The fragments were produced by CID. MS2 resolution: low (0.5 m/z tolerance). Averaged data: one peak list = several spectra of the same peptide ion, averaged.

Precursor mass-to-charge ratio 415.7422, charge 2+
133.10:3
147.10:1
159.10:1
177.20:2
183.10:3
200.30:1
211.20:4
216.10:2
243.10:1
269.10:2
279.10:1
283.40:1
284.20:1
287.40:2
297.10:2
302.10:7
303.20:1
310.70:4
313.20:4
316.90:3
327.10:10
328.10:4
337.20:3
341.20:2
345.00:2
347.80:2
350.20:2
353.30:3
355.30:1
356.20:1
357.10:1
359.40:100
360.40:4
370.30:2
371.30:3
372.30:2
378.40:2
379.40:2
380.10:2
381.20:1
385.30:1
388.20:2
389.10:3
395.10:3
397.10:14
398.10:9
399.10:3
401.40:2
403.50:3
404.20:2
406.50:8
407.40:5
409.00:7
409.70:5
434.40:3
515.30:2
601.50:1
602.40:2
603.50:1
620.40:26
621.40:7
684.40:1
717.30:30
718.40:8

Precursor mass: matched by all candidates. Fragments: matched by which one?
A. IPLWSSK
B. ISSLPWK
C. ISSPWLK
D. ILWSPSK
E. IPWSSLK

(E)
In terms of matched b and y ions, the counts are 7 for A, 5 for B, 5 for C, 4 for D and 9 for E.

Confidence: probable
Annotated peaks:
183.10 → a2
211.20 → b2
359.40 → y6(2+)
397.10 → b3
602.40 → y5-18
620.40 → y5
621.40 → y5 isotope
717.30 → y6
718.40 → y6 isotope